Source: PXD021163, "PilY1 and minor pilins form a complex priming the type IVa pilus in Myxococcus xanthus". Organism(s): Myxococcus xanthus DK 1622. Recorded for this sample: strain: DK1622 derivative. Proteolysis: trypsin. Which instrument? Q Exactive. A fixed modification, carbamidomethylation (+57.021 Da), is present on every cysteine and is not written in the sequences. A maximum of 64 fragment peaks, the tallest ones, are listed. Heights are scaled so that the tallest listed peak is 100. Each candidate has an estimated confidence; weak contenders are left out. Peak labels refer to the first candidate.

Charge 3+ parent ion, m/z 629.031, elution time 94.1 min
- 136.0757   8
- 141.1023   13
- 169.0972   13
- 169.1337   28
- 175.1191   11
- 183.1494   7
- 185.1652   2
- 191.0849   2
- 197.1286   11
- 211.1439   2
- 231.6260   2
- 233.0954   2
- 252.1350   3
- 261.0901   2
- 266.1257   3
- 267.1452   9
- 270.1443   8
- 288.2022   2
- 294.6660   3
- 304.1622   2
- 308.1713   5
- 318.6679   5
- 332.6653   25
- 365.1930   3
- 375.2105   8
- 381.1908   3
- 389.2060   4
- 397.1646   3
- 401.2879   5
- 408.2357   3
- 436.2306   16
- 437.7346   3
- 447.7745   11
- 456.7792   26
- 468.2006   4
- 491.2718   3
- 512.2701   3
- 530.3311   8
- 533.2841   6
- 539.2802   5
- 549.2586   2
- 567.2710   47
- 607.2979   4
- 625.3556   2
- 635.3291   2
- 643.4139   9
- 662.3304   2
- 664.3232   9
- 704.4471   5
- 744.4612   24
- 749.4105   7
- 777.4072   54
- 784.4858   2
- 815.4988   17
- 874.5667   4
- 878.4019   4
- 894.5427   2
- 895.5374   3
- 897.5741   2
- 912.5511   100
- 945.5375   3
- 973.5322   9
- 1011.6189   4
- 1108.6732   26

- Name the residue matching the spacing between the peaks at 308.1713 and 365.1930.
  Peak-to-peak difference 57.0217; matches glycine (G), residue mass 57.0215.

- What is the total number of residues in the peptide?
  The peptide has 18 residues.

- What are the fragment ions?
  - 175.1191: y1
- 288.2022: y2
- 401.2879: y3
- 530.3311: y4
- 643.4139: y5
- 744.4612: y6
- 815.4988: y7
- 912.5511: y8
- 456.7792: y8(2+)
- 1011.6189: y9
- 1108.6732: y10
- 308.1713: b3
- 365.1930: b4
- 436.2306: b5
- 567.2710: b6
- 664.3232: b7
- 332.6653: b7(2+)
- 777.4072: b8
- 389.2060: b8(2+)
- 437.7346: b9(2+)
- 973.5322: b10
- 894.5427: y8-H2O
- 447.7745: y8-H2O(2+)
- 549.2586: b6-H2O
- 408.2357: a5
- 749.4105: a8
- 945.5375: a10
- 141.1023: int PA-CO
- 169.0972: int PA
- 169.1337: int PV-CO
- 183.1494: int PI-CO
- 197.1286: int PV
- 211.1439: int PI
- 252.1350: int PAT-H2O
- 266.1257: int AHG
- 270.1443: int PAT
- 397.1646: int HGAM
- 512.2701: int PATLE
- 625.3556: int PATLEL

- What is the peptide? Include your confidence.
  1) VAHGAMPIPVPATLELLR 99%

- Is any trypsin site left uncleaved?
  No.

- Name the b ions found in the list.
  b3, b4, b5, b6, b7, b8, b9 and b10.

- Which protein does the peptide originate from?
  Putative nickel insertion protein (MXAN_6689, Q8VQZ3), residues 162 to 179.

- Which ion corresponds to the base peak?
  m/z 912.5511 is assigned as y8, that is, the last 8 residues (PATLELLR), charge 1+.